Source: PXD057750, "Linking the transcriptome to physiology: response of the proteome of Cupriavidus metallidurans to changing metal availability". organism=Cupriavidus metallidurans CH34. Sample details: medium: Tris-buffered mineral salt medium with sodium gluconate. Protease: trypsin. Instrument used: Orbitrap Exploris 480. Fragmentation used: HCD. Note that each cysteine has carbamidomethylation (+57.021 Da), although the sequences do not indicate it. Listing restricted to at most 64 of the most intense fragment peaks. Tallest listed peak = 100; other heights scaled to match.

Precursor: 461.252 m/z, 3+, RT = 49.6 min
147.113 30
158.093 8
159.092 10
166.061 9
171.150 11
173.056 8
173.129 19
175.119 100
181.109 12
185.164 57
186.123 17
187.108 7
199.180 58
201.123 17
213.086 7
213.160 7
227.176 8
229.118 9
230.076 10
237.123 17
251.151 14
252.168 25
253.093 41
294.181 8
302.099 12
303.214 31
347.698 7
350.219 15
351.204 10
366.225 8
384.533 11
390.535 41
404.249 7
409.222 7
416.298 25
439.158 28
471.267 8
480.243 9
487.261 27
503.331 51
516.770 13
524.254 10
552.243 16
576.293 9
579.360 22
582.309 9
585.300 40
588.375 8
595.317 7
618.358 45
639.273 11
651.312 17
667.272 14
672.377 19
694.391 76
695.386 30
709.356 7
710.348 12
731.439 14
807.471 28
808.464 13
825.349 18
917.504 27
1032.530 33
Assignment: VIHDGELDSLKR [near certain]
Molecular formula: C59H100N18O20 | Theoretical neutral mass: 1380.7361 Da | Share of listed intensity explained: 55% | Bond coverage: 9 of 11 | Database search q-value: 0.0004 | Protein: Translation initiation factor IF-2 (infB, Q1LLR6) | Position in protein: 926-937 | Species: Cupriavidus metallidurans | Specificity: one end was not made by the enzyme | Order not shown by the fragments: V1-I2, G5-E6
Interpreted peaks:
- y1+, 175.119
- y2+, 303.214
- y3+, 416.298
- y4+, 503.331
- y4++, 252.168
- y5+, 618.358
- y6+, 731.439
- y6++, 366.225
- y8+, 917.504
- y9+, 1032.530
- y9++, 516.770
- y10++, 585.300
- y10+++, 390.535
- b2+, 213.160
- b3+, 350.219
- b6+, 651.312
- y1-NH3+, 158.093
- y10-H2O++, 576.293
- b11-H2O++, 595.317
- a2+, 185.164
- DG internal, 173.056
- SL-CO internal, 173.129
- SL internal, 201.123
- LD internal, 229.118
- IH internal, 251.151
- HD internal, 253.093
- DGE internal, 302.099
- HDGE internal, 439.158